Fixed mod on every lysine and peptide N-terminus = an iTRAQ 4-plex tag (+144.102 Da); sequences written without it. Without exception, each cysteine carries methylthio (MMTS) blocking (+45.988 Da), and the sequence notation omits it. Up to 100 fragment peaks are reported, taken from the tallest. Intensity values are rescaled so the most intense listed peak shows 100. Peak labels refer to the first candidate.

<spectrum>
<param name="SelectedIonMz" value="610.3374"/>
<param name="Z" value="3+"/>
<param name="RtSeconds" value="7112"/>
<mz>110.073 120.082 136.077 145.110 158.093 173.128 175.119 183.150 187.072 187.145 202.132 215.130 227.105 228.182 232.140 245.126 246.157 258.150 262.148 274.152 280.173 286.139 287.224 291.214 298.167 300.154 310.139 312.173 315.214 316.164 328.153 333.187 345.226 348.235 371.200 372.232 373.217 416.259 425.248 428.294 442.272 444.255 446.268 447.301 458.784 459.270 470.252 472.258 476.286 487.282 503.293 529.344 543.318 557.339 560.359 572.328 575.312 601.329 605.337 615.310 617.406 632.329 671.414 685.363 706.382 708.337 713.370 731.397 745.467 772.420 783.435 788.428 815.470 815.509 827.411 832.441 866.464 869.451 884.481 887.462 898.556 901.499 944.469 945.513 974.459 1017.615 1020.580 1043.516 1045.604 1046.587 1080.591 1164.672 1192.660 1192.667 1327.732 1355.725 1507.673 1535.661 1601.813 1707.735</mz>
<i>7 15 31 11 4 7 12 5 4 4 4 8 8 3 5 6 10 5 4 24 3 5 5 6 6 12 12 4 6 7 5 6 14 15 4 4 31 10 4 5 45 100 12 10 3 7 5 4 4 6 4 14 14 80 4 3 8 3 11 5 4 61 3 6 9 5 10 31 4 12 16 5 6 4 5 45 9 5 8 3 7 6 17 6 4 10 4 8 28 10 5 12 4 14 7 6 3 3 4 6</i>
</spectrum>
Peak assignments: 444.255 -> b3+, 557.339 -> b4+, 632.329 -> y6+, 832.441 -> y8+, 373.217 -> b2+, 731.397 -> y7+, 274.152 -> b1+, 783.435 -> b6+, 529.344 -> a4+, 345.226 -> a2+, 446.268 -> y4+, 300.154 -> internal-GEL, 175.119 -> y1+, 145.110 -> whole tag, 246.157 -> a1+, 1046.587 -> y10+, 416.259 -> a3+, 866.464 -> b7-H2O+, 575.312 -> y5+, 884.481 -> b7+, 215.130 -> y4-NH3++, 316.164 -> y3-NH3+, 333.187 -> y3+, 245.126 -> y2-NH3+, 286.139 -> internal-VGE, 1080.591 -> b9-H2O+, 615.310 -> y6-NH3+, 158.093 -> y1-NH3+, 262.148 -> y2+, 187.072 -> internal-GE
Potential peptides: {"EVALPETITVGELASR": 0.99}
Modifications: only the fixed ones
Cleavages seen: 14 of 15
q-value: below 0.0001
Protein's organism: Acidithiobacillus ferrooxidans
Observed mass: 1827.990 Da
Order taken from the database: P5-E6

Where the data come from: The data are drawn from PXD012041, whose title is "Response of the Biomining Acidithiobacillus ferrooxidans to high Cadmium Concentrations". The sample derives from Acidithiobacillus ferrooxidans ATCC 53993. Conditions of this sample: strain: ATCC 53993; material: cells; itraq mix: control (114), adapted to 100 mM CdSO4 (115), 60 min shock in 75 mM CdSO4 (116). The protease here was trypsin. Instrument = TripleTOF 5600.